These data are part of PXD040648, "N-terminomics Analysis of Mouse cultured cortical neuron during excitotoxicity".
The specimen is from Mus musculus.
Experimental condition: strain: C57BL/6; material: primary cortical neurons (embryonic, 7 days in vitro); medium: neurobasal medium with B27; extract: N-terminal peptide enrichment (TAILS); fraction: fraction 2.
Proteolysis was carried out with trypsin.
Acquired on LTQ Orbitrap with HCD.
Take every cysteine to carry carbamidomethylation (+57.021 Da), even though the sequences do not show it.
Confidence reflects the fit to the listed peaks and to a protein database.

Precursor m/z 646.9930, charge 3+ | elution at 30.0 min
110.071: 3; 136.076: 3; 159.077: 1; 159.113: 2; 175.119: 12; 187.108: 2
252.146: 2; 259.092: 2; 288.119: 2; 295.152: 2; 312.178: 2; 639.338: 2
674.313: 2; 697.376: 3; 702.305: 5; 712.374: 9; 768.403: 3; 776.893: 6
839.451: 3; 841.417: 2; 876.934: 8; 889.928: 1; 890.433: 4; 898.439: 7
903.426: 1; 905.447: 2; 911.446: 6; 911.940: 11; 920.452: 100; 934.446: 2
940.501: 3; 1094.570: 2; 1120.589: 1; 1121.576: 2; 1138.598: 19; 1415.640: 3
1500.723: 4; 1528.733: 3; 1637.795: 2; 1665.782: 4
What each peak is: y1+ +R 175.119 | y2+ +H 312.178 | y6+ 697.376 | y8+ +AA 839.451 | y9+ +T 940.501 | y11+ +PT 1138.598 | y13++ +ER 712.374 | y14++ +E 776.893 | y15++ +E 841.417 | y16++ +A 876.934 | y17++ +S 920.452 | b2+ +(me2)-AS 187.108 | y2-NH3+ 295.152 | y11-H2O+ 1120.589 | y11-NH3+ 1121.576 | y12-NH3++ 639.338 | y17-H2O++ 911.446 | y17-NH3++ 911.940 | a2+ 159.113 | internal SA 159.077 | internal EE 259.092 | internal SAE 288.119 | immonium H 110.071
Top hit: (me2)-ASAEEERPTTAAGTNLHR [fairly high]
Chemical formula: C79H131N27O30
Theoretical neutral mass: 1937.9555 Da
Error: +0.9 ppm
Explained intensity: 80%
Bond coverage: 11 of 17
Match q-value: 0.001
Species: Mus musculus
Order not shown by the fragments: E6-R7, P8-T9, G13-L16